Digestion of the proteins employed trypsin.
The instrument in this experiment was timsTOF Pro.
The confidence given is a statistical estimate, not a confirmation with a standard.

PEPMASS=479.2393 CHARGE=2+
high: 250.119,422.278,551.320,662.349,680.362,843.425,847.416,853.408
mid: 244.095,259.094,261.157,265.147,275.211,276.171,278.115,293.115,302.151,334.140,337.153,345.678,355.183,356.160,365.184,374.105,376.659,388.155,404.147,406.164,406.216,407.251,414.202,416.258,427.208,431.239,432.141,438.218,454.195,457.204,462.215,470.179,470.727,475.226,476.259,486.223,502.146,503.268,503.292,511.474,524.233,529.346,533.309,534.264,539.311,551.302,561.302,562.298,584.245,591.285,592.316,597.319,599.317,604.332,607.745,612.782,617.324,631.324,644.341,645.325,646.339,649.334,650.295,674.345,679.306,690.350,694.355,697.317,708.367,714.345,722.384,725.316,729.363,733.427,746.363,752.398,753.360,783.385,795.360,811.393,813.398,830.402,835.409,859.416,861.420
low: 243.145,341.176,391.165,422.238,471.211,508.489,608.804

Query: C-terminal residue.
Lysine (K)

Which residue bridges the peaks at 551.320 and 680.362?
The residue matching the gap of 129.042 is glutamate (E), residue mass 129.043.

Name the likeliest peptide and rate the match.
NYEEFKK
Probability: 98%

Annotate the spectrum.
250.119 a2; 275.211 y2; 278.115 b2; 388.155 int(EEF-H2O); 406.164 int(EEF); 422.278 y3; 470.727 precursor-NH3++; 533.309 y4-H2O; 551.320 y4; 662.349 y5-H2O; 680.362 y5; 843.425 y6

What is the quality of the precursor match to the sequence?
Theoretical m/z 479.2374; mass error +3.9 ppm.

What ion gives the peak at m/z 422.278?
The ion observed at m/z 422.278 is y3. It represents the last 3 residues (FKK), charge 1+.

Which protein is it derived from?
Tubulin polymerization-promoting protein family member 3 (TPPP3, Q9BW30), residues 71 to 77.

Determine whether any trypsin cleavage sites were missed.
The missed-cleavage count is 1, with no cut after K6.